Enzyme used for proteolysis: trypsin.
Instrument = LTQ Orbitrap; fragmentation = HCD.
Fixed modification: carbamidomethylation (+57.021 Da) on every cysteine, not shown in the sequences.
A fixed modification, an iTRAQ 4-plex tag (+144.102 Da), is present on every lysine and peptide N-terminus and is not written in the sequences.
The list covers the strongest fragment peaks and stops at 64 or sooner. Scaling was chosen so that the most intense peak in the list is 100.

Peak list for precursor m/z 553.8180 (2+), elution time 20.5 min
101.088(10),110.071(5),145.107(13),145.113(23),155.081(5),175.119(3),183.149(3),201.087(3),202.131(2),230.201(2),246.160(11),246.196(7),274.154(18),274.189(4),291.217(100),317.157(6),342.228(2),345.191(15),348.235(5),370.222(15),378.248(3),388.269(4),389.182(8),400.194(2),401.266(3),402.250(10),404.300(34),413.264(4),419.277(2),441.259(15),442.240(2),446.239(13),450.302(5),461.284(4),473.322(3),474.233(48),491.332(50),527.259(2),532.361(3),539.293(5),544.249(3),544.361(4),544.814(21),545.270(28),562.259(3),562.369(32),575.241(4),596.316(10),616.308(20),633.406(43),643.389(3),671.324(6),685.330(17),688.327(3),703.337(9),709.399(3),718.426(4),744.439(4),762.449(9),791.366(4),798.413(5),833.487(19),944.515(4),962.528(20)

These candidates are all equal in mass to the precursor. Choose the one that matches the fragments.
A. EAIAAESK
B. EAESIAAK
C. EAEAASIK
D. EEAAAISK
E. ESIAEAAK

The peptide is EAEAASIK (C). Ion matches (b and y): 6 for A, 7 for B, 13 for C, 10 for D and 3 for E.

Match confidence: 99%
Marked peaks: internal-AE = 201.087, a1 = 246.160, b1 = 274.154, y1-NH3 = 274.189, y1 = 291.217, b2 = 345.191, y2 = 404.300, a3 = 446.239, y3-H2O = 473.322, b3 = 474.233, y3 = 491.332, b4-H2O = 527.259, y4-H2O = 544.361, p-H2O^2 = 544.814, b4 = 545.270, y4 = 562.369, b5 = 616.308, y5 = 633.406, b6-H2O = 685.330, b6 = 703.337, y6-H2O = 744.439, y6 = 762.449, b7-H2O = 798.413, y7 = 833.487